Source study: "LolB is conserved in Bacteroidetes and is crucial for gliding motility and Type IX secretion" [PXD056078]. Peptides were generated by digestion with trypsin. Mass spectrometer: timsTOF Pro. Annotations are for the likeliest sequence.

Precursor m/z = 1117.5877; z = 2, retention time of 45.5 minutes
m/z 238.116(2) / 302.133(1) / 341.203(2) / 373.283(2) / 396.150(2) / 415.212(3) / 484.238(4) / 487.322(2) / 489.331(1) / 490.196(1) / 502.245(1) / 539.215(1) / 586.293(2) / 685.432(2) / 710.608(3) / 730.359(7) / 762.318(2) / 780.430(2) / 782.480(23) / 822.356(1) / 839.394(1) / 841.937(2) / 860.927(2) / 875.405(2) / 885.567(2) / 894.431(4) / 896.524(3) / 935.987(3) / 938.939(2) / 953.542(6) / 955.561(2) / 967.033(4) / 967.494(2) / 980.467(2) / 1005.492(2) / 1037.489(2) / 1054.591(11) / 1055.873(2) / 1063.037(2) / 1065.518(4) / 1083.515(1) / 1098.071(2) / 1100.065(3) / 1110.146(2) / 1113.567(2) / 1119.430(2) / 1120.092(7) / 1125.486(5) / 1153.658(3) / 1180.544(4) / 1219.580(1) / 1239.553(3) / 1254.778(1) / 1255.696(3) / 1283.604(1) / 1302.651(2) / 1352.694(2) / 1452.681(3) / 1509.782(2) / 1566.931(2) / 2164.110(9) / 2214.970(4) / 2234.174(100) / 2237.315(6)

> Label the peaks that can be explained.
b3 (302.133); y3 (373.283); b4 (415.212); b5-18 (484.238); y5 (487.322); b5 (502.245); y7 (685.432); b7 (730.359); y8 (782.480); b8-18 (875.405); y9 (896.524); y10 (953.542); y19^2 (967.033); b9 (980.467); y11 (1054.591); y12 (1153.658); b14 (1452.681)

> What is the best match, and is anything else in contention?
* ETALSLDYSTVTGNPPTGGLLK: very strong, 99%

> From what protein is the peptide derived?
Hypothetical lipoprotein (Fjoh_3180, A5FF18), residues 251 to 272.

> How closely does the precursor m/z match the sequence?
The expected m/z is 1117.5812, making the error +5.8 ppm.